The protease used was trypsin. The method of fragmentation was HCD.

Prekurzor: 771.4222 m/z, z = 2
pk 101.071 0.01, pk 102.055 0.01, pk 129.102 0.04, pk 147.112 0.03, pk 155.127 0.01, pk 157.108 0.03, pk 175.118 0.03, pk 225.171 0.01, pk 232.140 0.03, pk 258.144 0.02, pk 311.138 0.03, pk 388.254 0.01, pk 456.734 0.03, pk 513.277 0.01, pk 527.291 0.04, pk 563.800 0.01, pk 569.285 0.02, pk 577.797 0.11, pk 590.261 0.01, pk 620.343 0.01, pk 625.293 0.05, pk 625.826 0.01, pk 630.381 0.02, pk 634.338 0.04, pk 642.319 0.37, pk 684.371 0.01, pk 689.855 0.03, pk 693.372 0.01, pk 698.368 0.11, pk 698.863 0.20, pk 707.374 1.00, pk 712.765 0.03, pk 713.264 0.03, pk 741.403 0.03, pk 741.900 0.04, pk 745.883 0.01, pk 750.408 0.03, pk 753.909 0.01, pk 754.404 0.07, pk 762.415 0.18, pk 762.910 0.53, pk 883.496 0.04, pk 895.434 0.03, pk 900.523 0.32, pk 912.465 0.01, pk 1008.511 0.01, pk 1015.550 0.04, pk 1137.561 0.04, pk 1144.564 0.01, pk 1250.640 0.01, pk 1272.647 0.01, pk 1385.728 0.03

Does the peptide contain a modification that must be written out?
No reportable modification.

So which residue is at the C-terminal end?
Residue: lysine (K).

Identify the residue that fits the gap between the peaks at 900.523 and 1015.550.
Gap 115.027: aspartate (D), residue mass 115.027.

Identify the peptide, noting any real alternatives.
- RIQEDNRLELQK (confidence 99%)

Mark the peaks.
y1+ = 147.112, y3+ = 388.254, y5+ = 630.381, y7+ = 900.523, y8+ = 1015.550, y10+ = 1272.647, y11+ = 1385.728, y11++ = 693.372, b4+ = 527.291, b5+ = 642.319, b7+ = 912.465, b7++ = 456.734, b8++ = 513.277, b9++ = 577.797, b10++ = 634.338, b11++ = 698.368, y1-H2O+ = 129.102, y2-NH3+ = 258.144, y7-NH3+ = 883.496, y9-H2O++ = 563.800, y11-H2O++ = 684.371, b5-NH3+ = 625.293, b7-NH3+ = 895.434, b8-NH3+ = 1008.511, b9-NH3+ = 1137.561, b9-NH3++ = 569.285, b10-NH3+ = 1250.640, b10-NH3++ = 625.826, b11-NH3++ = 689.855, precursor-H2O++ = 762.415, precursor-NH3++ = 762.910, Q immonium = 101.071, E immonium = 102.055

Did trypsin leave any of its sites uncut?
n = 2; after R1 and R7.

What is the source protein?
Splicing factor Cactin (CACTIN, Q8WUQ7), residues 235 to 246.